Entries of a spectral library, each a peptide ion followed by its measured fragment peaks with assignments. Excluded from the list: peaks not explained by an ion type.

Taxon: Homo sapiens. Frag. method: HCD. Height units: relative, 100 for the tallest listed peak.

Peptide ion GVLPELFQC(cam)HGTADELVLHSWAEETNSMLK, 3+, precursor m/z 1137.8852
pic 110.072 intensité 52 [imm H]
pic 129.103 intensité 54 [a2]
pic 130.087 intensité 16 [y1-NH3]
pic 147.113 intensité 27 [y1]
pic 157.098 intensité 42 [b2]
pic 225.099 intensité 10 [int(HS)]
pic 227.103 intensité 46 [int(PE)]
pic 251.151 intensité 12 [int(LH)]
pic 260.198 intensité 30 [y2]
pic 270.182 intensité 32 [b3]
pic 340.187 intensité 48 [int(LPE)]
pic 391.238 intensité 11 [y3]
pic 478.270 intensité 16 [y4]
pic 487.257 intensité 10 [int(PELF)]
pic 496.278 intensité 13 [b5]
pic 592.312 intensité 10 [y5]
pic 609.362 intensité 17 [b6]
pic 693.364 intensité 21 [y6]
pic 707.825 intensité 12 [y12-H2O²⁺]
pic 716.831 intensité 44 [y12²⁺]
pic 773.374 intensité 14 [y13²⁺]
pic 822.405 intensité 22 [y7]
pic 827.882 intensité 12 [b15²⁺]
pic 884.419 intensité 11 [b16²⁺]
pic 943.973 intensité 11 [y16²⁺]
pic 951.448 intensité 23 [y8]
pic 1022.484 intensité 43 [y9]
pic 1048.162 intensité 100 [y27³⁺]
pic 1059.031 intensité 12 [b19²⁺]
pic 1085.857 intensité 23 [y28³⁺]
pic 1102.549 intensité 10 [b20²⁺]
pic 1116.040 intensité 19 [y20²⁺]
pic 1132.218 intensité 14 [parent-NH3³⁺]
pic 1181.583 intensité 11 [b10]
pic 1184.570 intensité 21 [y21²⁺]
pic 1208.565 intensité 49 [y10]
pic 1264.585 intensité 19 [y22²⁺]
pic 1295.598 intensité 91 [y11]
pic 1320.106 intensité 17 [y23-NH3²⁺]
pic 1402.151 intensité 25 [y24²⁺]
pic 1432.657 intensité 49 [y12]
pic 1545.742 intensité 24 [y13]
pic 1563.233 intensité 11 [y27-NH3²⁺]
pic 1571.741 intensité 40 [y27²⁺]
pic 1980.000 intensité 10 [b18]
ID confidence: confident, 99%

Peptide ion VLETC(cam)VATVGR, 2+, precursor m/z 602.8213
pic 102.056 intensité 4 [imm E]
pic 133.043 intensité 5 [imm C(cam)]
pic 155.082 intensité 2 [int(AT-H2O)]
pic 171.113 intensité 2 [int(VA)]
pic 173.093 intensité 4 [int(AT)]
pic 175.119 intensité 9 [y1]
pic 185.165 intensité 95 [a2]
pic 203.103 intensité 2 [int(ET-CO)]
pic 213.087 intensité 5 [int(ET-H2O)]
pic 213.160 intensité 55 [b2]
pic 215.114 intensité 3 [y2-NH3]
pic 215.139 intensité 7 [int(LE-CO)]
pic 231.098 intensité 4 [int(ET)]
pic 232.112 intensité 2 [int(C(cam)V-CO)]
pic 232.141 intensité 12 [y2]
pic 243.135 intensité 11 [int(LE)]
pic 260.107 intensité 3 [int(C(cam)V)]
pic 262.086 intensité 7 [int(TC(cam))]
pic 314.208 intensité 2 [a3]
pic 326.172 intensité 2 [int(LET-H2O)]
pic 331.210 intensité 9 [y3]
pic 342.203 intensité 11 [b3]
pic 344.183 intensité 4 [int(LET)]
pic 361.155 intensité 3 [int(TC(cam)V)]
pic 373.118 intensité 9 [int(ETC(cam)-H2O)]
pic 381.700 intensité 3 [y7²⁺]
pic 391.128 intensité 3 [int(ETC(cam))]
pic 425.241 intensité 2 [b4-H2O]
pic 432.225 intensité 6 [y8²⁺]
pic 432.258 intensité 22 [y4]
pic 443.250 intensité 3 [b4]
pic 485.282 intensité 2 [y5-H2O]
pic 487.740 intensité 2 [y9-H2O²⁺]
pic 503.294 intensité 60 [y5]
pic 544.283 intensité 6 [y10-H2O²⁺]
pic 593.815 intensité 2 [parent-H2O²⁺]
pic 762.394 intensité 43 [y7]
pic 845.428 intensité 3 [y8-H2O]
pic 863.442 intensité 81 [y8]
pic 974.475 intensité 16 [y9-H2O]
pic 992.484 intensité 100 [y9]
pic 1105.571 intensité 10 [y10]
ID confidence: confident, 99%

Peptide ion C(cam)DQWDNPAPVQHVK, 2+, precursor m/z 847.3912
pic 101.072 intensité 22 [imm Q]
pic 110.072 intensité 11 [imm H]
pic 129.103 intensité 42 [y1-H2O]
pic 133.044 intensité 9 [a1]
pic 147.113 intensité 8 [y1]
pic 159.092 intensité 7 [imm W]
pic 246.183 intensité 5 [y2]
pic 276.065 intensité 32 [b2]
pic 383.241 intensité 12 [y3]
pic 387.097 intensité 8 [b3-NH3]
pic 404.123 intensité 80 [b3]
pic 493.286 intensité 7 [y4-H2O]
pic 511.300 intensité 7 [y4]
pic 561.315 intensité 8 [int(PVQHV)]
pic 562.213 intensité 8 [a4]
pic 590.207 intensité 8 [b4]
pic 630.336 intensité 6 [int(PAPVQH)]
pic 705.228 intensité 21 [b5]
pic 707.420 intensité 70 [y6]
pic 778.459 intensité 9 [y7]
pic 819.271 intensité 7 [b6]
pic 838.394 intensité 11 [parent-H2O²⁺]
pic 838.886 intensité 25 [parent-NH3²⁺]
pic 875.509 intensité 100 [y8]
pic 989.553 intensité 26 [y9]
pic 1104.583 intensité 47 [y10]
pic 1290.658 intensité 19 [y11]
ID confidence: confident, 99%

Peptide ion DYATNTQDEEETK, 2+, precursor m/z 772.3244
pic 102.055 intensité 5 [imm E]
pic 129.102 intensité 9 [y1-H2O]
pic 130.086 intensité 9 [y1-NH3]
pic 136.076 intensité 7 [imm Y]
pic 147.112 intensité 12 [y1]
pic 173.092 intensité 18 [int(AT)]
pic 231.098 intensité 5 [int(ET)]
pic 248.159 intensité 26 [y2]
pic 251.102 intensité 100 [a2]
pic 279.097 intensité 89 [b2]
pic 350.133 intensité 39 [b3]
pic 451.178 intensité 9 [b4]
pic 506.244 intensité 7 [y4]
pic 538.224 intensité 5 [y9-H2O²⁺]
pic 624.269 intensité 6 [y11-H2O²⁺]
pic 624.767 intensité 8 [y11-NH3²⁺]
pic 635.285 intensité 7 [y5]
pic 750.310 intensité 27 [y6]
pic 878.363 intensité 10 [y7]
pic 979.412 intensité 25 [y8]
pic 1076.436 intensité 11 [y9-NH3]
pic 1093.476 intensité 38 [y9]
pic 1194.504 intensité 23 [y10]
pic 1195.504 intensité 23 [y10 iso1]
pic 1265.529 intensité 10 [y11]
ID confidence: confident, 99%